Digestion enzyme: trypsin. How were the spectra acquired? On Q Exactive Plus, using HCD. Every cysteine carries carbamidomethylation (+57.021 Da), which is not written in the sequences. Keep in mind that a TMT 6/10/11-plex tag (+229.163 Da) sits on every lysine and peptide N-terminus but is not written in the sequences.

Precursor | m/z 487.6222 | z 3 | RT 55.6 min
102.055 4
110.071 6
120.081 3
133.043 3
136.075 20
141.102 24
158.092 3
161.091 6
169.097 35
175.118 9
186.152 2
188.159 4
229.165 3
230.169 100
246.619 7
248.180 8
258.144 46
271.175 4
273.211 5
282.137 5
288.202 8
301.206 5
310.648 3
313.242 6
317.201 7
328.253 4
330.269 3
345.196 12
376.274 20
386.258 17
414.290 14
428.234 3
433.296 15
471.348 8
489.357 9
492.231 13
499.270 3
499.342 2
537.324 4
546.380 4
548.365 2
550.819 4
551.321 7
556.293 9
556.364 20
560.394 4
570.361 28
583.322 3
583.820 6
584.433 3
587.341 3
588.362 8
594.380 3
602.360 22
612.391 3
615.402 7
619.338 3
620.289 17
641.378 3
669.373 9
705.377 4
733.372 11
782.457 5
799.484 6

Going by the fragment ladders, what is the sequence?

The precursor has m/z 487.6222 and charge 3+, which gives a neutral mass of 1459.845 Da.

y series, read from the C-terminus, starting from water plus a proton (19.018):
y2 161.091: +142.073 = a gap consistent with A + A
y3 258.144: +97.053 = P
y4 615.402: +357.258 = K(+229.16)
The gap from the last y ion to the whole peptide (MH+) is 845.45, which corresponds to a gap, not read here

Reading the b ions from the N-terminus, with a proton (1.007) as the start:
b1 345.196: +344.189 = D with the terminal +229.16
b2 492.231: +147.035 = M(+15.99)
b(n) 620.289: +128.058 = perhaps Q, or A + G (order unknown)
b(n) 733.372: +113.083 = L/I

The complement of y 615.402 lies 113.09 from b 733.372: L/I

So far the sequence reads DM(+15.99)<128.058>LLKP<142.073>, with masses in place of the unread parts. Read L as L or I.

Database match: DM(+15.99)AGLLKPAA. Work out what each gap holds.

The gap of 128.058 is AG, calculated 128.059.
The gap of 142.073 is AA, calculated 142.074.
Its calculated mass is 1459.847 Da, and the precursor gives 1459.845.

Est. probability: 0.99
Fragment matches: 161.091 y2; 230.169 whole tag; 258.144 y3; 317.201 a1; 345.196 b1; 428.234 b2-CH4SO; 492.231 b2; 499.270 b3-CH4SO; 556.293 b4-CH4SO; 584.433 internal LLK; 602.360 b7++; 615.402 y4; 620.289 b4; 669.373 b5-CH4SO; 705.377 a5; 733.372 b5; 782.457 b6-CH4SO